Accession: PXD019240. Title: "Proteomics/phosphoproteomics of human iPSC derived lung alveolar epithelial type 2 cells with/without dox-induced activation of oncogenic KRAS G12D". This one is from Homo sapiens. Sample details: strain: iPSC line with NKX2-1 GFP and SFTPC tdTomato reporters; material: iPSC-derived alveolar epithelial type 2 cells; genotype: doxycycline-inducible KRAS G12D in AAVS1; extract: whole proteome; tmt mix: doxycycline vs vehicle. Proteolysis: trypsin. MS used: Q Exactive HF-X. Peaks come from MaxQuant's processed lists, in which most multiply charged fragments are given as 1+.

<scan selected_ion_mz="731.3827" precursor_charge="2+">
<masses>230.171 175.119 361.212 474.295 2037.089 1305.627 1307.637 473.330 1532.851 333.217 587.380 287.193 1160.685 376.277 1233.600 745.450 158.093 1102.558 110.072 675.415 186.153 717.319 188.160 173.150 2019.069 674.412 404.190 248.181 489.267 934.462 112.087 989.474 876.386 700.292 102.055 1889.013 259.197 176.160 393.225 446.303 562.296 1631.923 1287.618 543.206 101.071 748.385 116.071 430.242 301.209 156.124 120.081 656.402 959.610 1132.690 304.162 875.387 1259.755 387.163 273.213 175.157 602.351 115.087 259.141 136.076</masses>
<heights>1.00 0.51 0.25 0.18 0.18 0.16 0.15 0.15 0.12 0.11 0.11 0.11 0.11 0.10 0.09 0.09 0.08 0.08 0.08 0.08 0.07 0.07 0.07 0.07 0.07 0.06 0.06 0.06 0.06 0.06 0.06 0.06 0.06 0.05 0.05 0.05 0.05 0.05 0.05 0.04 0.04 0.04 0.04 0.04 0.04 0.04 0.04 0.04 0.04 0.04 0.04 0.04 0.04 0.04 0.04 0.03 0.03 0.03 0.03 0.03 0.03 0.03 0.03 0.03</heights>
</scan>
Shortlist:
* [+229.1629]-MLLSAPSENDR (99%)
Chemical formula: C58[13C]4H105N16[15N]O21S
Monoisotopic mass: 1460.7496 Da
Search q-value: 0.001
Measured neutral mass: 1460.751 Da
Residues whose order the peaks leave open: P6-E8, N9-D10
Ion assignments:
230.171 whole tag
175.119 y(1)
361.212 b(1)
474.295 b(2)
333.217 a(1)
587.380 b(3)
745.450 b(5)
158.093 y(1)-NH3
717.319 y(6)
674.412 b(4)
404.190 y(3)
112.087 immonium R-NH3
700.292 y(6)-NH3
102.055 immonium E
446.303 a(2)
543.206 internal PSEND
656.402 b(4)-H2O
875.387 y(8)
387.163 y(3)-NH3